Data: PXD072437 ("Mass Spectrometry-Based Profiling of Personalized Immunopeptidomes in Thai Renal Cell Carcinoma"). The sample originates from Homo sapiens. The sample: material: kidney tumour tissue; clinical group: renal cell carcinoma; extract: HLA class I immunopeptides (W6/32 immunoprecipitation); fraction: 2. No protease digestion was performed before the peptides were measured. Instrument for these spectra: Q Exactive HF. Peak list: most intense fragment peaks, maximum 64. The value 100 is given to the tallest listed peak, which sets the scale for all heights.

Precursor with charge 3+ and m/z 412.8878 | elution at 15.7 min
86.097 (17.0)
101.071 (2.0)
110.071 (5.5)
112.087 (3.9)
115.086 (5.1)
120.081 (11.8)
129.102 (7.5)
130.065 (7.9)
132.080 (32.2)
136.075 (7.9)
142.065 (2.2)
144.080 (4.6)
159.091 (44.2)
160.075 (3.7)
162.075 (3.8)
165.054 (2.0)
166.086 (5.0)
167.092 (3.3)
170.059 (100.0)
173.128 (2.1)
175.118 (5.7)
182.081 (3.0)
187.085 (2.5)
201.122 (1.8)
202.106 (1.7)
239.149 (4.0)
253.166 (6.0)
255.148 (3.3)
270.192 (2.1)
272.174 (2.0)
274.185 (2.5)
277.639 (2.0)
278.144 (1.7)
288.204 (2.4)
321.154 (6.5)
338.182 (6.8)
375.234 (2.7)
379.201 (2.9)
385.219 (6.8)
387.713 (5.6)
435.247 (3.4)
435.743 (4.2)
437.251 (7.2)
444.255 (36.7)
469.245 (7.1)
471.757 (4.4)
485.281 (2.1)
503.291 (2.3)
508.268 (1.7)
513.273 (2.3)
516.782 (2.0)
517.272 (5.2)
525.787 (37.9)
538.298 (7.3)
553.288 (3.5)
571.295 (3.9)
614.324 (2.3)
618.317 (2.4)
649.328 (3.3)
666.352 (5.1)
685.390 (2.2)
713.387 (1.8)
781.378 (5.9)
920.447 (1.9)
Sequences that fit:
  WLRDQTVRY, probability 99%
Chemical formula: C56H85N17O15
Calculated mass: 1235.6411 Da
Explained intensity: 39%
Cleavages seen: 8 of 8
Source protein: Aggrecan core protein (ACAN, P16112)
Position in protein: 528-536
Assigned peaks: 86.097 = imm(L/I), 101.071 = imm(Q), 112.087 = imm(R-NH3), 136.075 = imm(Y), 159.091 = imm(W), 182.081 = y1, 272.174 = a2, 277.639 = b4-NH3++, 321.154 = y2-NH3, 338.182 = y2, 385.219 = int LRD, 437.251 = y3, 469.245 = y7++, 485.281 = int QTVR, 516.782 = y8-H2O++, 517.272 = y8-NH3++, 525.787 = y8++, 538.298 = y4, 553.288 = b4-H2O, 571.295 = b4, 649.328 = y5-NH3, 666.352 = y5, 781.378 = y6, 920.447 = y7-NH3